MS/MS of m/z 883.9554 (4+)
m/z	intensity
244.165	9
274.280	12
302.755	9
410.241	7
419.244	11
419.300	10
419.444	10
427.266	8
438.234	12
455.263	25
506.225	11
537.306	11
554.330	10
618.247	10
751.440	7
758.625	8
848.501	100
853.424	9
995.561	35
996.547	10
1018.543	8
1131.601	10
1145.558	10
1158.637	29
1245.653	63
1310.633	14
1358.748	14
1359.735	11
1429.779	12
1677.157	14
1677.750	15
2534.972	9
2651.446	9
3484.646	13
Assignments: y2 (244.17); y7 (751.44); y8 (848.50); y9 (995.56); y10 (1158.64); y11 (1245.65); y12 (1358.75); y13 (1429.78); b5 (455.26); b6 (554.33); b5-NH3 (438.23); b6-NH3 (537.31); a5 (427.27); internal LNYD (506.23)
Candidate: AVGNIVTGSDEQTQVVLNYDALSYFPGLLSHPK
Confidence in the match: strong, 90%
PTMs: none | Chemical formula: C159H246N40O51 | Monoisotopic mass: 3531.7886 Da | Error: +1.1 ppm | Source protein: Karyopherin alpha 3 (Kap-alpha3, O76522) | Residues: 302-334 | Species: Drosophila melanogaster | Order not fixed by the main ion series: A1-I5, T7-D20, G27-H31, P32-K33

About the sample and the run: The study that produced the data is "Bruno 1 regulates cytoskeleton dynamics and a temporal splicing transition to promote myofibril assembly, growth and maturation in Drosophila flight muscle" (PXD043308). Biological source: Drosophila melanogaster. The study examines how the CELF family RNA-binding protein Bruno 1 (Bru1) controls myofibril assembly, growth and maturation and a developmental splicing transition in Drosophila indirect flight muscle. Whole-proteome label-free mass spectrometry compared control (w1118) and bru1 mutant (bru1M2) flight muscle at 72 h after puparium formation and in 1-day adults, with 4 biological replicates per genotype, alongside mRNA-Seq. Sample details: material: flight muscle. Proteolysis was carried out with trypsin. MS2 spectra: HCD, acquired on Q Exactive HF.